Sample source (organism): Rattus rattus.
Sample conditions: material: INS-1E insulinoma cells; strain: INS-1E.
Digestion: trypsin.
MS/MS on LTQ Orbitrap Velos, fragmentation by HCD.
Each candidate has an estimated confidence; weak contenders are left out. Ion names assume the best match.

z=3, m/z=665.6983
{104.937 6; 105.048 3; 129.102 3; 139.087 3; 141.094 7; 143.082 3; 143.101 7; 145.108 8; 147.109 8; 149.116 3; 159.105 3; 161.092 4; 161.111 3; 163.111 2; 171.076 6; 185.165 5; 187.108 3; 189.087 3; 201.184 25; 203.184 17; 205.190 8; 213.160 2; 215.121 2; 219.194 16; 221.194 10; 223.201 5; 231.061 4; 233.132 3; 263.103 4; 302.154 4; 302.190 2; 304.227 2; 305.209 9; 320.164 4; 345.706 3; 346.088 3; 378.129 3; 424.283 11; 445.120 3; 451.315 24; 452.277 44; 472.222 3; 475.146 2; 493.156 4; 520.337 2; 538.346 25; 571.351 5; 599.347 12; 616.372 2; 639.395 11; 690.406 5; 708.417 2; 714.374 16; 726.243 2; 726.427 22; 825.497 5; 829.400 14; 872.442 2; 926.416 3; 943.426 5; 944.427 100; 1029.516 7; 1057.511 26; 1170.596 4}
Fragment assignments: 161.09 [internal-ST-CO], 171.08 [internal-ST-H2O], 185.17 [internal-LV-CO], 187.11 [internal-VS], 189.09 [internal-ST], 213.16 [internal-LV], 231.06 [internal-DD], 263.10 [internal-FD], 305.21 [intact tag], 346.09 [internal-DDD], 378.13 [internal-FDD], 424.28 [a1], 451.32 [y1], 452.28 [b1], 493.16 [internal-FDDD], 520.34 [y2-H2O], 538.35 [y2], 571.35 [a2], 599.35 [b2], 639.40 [y3], 708.42 [y4-H2O], 714.37 [b3], 726.43 [y4], 825.50 [y5], 829.40 [b4], 926.42 [b5-H2O], 944.43 [b5], 1029.52 [a6], 1057.51 [b6], 1170.60 [b7]
Candidates:
#1 (itraq8)-FFDDDLLVSTSK(itraq8): 99%
PTMs: an iTRAQ 8-plex tag on the N-terminus and an iTRAQ 8-plex tag on K12; Precursor error: -4.6 ppm; Matched intensity: 68%; Cleavages seen: 11 of 11; Protein match: Retinal rod rhodopsin-sensitive cGMP 3',5'-cyclic phosphodiesterase subunit delta (Pde6d, A6JWI9); Observed mass: 1994.073 Da